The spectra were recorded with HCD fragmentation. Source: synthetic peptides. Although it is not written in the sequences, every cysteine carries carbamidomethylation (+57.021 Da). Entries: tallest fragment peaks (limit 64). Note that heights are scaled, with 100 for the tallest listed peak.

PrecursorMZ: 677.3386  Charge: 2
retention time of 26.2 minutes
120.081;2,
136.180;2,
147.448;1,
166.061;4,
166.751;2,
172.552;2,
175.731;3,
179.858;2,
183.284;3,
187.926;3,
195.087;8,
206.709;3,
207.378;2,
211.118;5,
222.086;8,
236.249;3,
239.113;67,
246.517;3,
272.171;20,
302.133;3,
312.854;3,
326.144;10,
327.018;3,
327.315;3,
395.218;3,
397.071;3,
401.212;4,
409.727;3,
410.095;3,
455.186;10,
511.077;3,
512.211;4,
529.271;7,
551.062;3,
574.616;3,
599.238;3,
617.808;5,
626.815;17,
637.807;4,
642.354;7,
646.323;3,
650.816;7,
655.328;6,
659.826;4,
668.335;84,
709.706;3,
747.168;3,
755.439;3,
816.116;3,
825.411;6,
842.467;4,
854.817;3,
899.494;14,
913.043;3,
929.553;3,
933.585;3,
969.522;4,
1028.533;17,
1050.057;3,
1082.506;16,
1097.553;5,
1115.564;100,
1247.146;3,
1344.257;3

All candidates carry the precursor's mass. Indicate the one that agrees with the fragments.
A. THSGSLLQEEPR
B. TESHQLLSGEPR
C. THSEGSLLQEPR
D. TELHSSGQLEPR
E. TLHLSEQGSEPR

The peptide is THSEGSLLQEPR (C). Matched ions (b and y): 8 for A, 6 for B, 17 for C, 5 for D and 4 for E.

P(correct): 99%
Peak assignments: y10 = 1115.564 | precursor-H2O++ = 668.335 | b2 = 239.113 | y2 = 272.171 | y9 = 1028.533 | y11++ = 626.815 | b10 = 1082.506 | y8 = 899.494 | b3 = 326.144 | b4 = 455.186 | y5 = 642.354 | y4 = 529.271 | b8 = 825.411 | y10-H2O = 1097.553 | y11-H2O++ = 617.808 | a2 = 211.118 | b5 = 512.211 | y3 = 401.212 | y7 = 842.467 | b6 = 599.238 | y6 = 755.439